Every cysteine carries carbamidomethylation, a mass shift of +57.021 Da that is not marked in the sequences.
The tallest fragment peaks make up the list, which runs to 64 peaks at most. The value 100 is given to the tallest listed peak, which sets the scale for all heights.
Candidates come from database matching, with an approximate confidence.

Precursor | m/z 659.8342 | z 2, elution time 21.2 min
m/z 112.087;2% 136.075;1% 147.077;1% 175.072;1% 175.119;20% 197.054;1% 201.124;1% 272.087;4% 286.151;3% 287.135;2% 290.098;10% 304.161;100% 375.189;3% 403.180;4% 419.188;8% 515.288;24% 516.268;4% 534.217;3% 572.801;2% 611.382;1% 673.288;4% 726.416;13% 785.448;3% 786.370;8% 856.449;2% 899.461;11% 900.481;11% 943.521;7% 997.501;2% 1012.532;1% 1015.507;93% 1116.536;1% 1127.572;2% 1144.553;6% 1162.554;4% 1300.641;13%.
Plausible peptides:
1) SSDILIRDDER, 0.99
Chemical formula: C53H91N17O22
Mass error: +1.1 ppm
Bond coverage: 8 of 10
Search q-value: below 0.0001
Protein match: Uncharacterized protein (SMACR_01553, A0A8S9A366)
Organism: Sordaria macrospora
Measured neutral mass: 1317.654 Da
Order not shown by the fragments: I6-R7
Fragment matches:
  112.087 imm. R-NH3
  147.077 a2
  175.072 b2
  175.119 y1
  272.087 b3-H2O
  286.151 y2-H2O
  287.135 y2-NH3
  290.098 b3
  304.161 y2
  375.189 a4
  403.180 b4
  419.188 y3
  515.288 y8^2
  516.268 b5
  534.217 y4
  572.801 y9^2
  673.288 y5-NH3
  785.448 b7
  786.370 y6-NH3
  899.461 y7-NH3
  900.481 b8
  997.501 b9-H2O
  1012.532 y8-NH3
  1015.507 b9
  1127.572 y9-NH3
  1144.553 b10

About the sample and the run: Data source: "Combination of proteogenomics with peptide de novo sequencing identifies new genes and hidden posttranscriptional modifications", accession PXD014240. Biological source: Sordaria macrospora. Sample details: strain: R19027 (wild type); genotype: wild type; genome: PRJNA391581; material: mycelium; time: 7 days; medium: BMM liquid medium; method: trypsin digestion, pH 8. Enzymatic digestion was performed using trypsin.